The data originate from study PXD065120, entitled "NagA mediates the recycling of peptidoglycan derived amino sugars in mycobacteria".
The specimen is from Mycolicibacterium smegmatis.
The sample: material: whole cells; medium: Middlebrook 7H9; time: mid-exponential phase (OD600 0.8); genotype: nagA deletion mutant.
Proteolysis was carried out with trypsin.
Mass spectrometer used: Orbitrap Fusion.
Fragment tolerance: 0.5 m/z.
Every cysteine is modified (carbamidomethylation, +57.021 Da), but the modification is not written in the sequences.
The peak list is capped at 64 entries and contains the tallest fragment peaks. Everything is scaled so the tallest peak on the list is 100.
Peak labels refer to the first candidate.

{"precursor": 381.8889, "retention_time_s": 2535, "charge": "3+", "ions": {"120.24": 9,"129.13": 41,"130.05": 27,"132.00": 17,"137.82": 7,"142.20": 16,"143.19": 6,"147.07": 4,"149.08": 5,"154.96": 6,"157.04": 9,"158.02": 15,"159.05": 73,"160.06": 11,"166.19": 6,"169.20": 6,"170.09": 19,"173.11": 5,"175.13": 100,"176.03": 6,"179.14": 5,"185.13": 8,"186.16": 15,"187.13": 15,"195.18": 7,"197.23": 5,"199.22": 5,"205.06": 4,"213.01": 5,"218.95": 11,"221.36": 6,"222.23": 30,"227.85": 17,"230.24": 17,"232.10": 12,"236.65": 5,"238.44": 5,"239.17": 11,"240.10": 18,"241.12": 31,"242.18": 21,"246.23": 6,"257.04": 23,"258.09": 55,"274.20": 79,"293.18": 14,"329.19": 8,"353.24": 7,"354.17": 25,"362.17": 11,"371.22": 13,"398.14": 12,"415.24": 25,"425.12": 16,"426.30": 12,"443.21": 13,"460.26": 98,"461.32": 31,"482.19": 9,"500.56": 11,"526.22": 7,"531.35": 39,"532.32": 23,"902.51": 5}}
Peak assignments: 175.13 = y1, 274.20 = y2, 137.82 = y2^2+, 460.26 = y3, 531.35 = y4, 902.51 = y7, 371.22 = b3, 186.16 = b3^2+, 157.04 = y1-H2O, 353.24 = b3-H2O, 354.17 = b3-NH3, 159.05 = W immonium, 461.32 = y3 M+1
Possible peptides:
1. LKEELAWVR	0.99
PTMs: none; Calculated monoisotopic mass: 1142.6448 Da; Mass error: +0.1 ppm; Backbone bonds with an ion: 6 of 8; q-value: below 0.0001